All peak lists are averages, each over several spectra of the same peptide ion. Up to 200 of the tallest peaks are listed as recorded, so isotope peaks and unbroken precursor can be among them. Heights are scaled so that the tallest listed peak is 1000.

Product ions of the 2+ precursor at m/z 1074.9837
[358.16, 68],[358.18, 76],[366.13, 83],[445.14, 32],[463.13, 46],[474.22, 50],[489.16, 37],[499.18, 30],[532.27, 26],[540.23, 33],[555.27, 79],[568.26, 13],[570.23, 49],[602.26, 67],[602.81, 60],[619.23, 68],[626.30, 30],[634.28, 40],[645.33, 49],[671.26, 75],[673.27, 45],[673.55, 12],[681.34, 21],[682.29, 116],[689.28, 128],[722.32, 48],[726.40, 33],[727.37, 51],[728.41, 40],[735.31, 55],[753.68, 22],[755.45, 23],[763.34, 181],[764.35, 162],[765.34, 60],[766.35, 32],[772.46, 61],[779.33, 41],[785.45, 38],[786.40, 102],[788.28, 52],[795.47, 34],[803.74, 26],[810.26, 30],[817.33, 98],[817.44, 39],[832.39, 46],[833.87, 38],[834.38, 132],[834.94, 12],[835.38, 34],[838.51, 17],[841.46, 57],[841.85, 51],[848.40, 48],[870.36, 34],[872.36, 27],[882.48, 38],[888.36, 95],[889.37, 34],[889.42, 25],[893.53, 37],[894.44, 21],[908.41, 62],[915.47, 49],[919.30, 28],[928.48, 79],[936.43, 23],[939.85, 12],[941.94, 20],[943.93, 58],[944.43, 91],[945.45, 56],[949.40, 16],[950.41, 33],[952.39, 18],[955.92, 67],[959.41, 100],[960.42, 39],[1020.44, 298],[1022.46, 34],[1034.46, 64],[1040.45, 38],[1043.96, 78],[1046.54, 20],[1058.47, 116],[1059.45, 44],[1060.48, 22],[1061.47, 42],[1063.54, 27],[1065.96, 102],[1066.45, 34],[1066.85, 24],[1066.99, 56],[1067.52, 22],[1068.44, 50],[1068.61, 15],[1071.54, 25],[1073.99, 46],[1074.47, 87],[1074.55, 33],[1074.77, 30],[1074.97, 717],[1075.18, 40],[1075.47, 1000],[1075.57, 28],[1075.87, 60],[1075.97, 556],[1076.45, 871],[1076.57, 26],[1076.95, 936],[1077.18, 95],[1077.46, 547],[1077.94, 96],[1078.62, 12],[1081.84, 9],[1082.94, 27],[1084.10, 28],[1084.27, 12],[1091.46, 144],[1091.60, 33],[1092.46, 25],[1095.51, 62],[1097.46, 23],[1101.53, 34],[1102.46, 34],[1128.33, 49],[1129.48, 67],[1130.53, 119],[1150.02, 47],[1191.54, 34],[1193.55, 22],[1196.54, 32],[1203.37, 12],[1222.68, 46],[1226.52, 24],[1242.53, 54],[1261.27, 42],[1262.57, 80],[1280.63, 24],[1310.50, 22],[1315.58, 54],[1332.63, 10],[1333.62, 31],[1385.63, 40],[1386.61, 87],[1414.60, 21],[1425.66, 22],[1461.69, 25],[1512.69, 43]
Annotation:
763.34 y7
834.38 y8 +A
949.40 y9 +D
1020.44 y10 +A
1091.46 y11 +A
1332.63 y14 +AAV
943.93 y19^2
489.16 b4
689.28 b6 +SI
817.33 b7 +Q
888.36 b8 +A
959.41 b9 +A
1058.47 b10 +V
1129.48 b11 +A
1315.58 b13 +AD
1386.61 b14 +A
474.22 y4-H2O
722.32 y15-NH3^2
671.26 b6-H2O
870.36 b8-H2O
1040.45 b10-H2O
1065.96 prec-H2O^2
1074.97 prec^2
555.27 int PESIQ
626.30 int PESIQA
764.35 y7 isotope
765.34 y7 2nd isotope
766.35 y7 3rd isotope
835.38 y8 isotope
889.37 b8 isotope
944.43 y19^2 isotope
960.42 b9 isotope
1066.45 prec-H2O^2 isotope
1075.47 prec^2 isotope
1075.97 prec^2 2nd isotope
1076.45 prec^2 3rd isotope
1092.46 y11 isotope
Shortlist:
1. M(+15.99)DPESIQAAVAADAPSSEESK - 99%
Bond coverage: 11 of 20; Order not shown by the fragments: M1-D2, P3-E4, S5-I6, P15-K21

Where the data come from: Biological source: Zea mays. Acquired with CID fragmentation.